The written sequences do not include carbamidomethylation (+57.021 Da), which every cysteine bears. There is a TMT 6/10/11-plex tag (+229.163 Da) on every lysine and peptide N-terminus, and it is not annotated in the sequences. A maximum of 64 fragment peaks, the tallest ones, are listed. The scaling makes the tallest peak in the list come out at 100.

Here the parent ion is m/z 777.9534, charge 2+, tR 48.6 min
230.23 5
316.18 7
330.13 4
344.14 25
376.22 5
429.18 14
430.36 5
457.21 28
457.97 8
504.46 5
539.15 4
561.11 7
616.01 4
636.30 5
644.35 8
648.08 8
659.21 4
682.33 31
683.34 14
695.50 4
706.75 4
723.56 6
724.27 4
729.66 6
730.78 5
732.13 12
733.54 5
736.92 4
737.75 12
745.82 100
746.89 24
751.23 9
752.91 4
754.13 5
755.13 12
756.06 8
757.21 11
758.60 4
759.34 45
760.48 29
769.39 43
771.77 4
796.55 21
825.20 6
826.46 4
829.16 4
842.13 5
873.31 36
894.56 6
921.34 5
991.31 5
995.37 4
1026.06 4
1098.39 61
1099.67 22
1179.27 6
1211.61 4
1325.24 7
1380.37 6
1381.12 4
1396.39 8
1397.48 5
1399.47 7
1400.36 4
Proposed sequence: NLPQPQSGQK
Probability correct: 0.98
PTMs: only the fixed ones
Elemental formula: C62[13C]8H117N17[15N]2O20
Theoretical neutral mass: 1553.8931 Da
Matched intensity: 36%
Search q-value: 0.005
Observed mass: 1553.892 Da
Order not fixed by the main ion series: P3-Q4, P5-Q6, G8-Q9
Peak identities: 316.18 = a1, 344.14 = b1, 376.22 = y1, 429.18 = a2, 457.21 = b2, 561.11 = y3, 648.08 = y4, 682.33 = b4, 683.34 = b4 13C, 759.34 = y5-NH3, 873.31 = y6, 1098.39 = y8, 1211.61 = y9

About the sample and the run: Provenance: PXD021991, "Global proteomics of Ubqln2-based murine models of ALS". Species listed for the study: Homo sapiens and Mus musculus. Sample details: material: hippocampus; tmt channels: Ubqln2 knockout and wild type littermates mixed; method: TMT10-plex SPS-MS3, Orbitrap Fusion; fraction: 8. Proteins were subjected to digestion with trypsin. Fragmentation used: CID. Fragment tolerance: 0.5 m/z.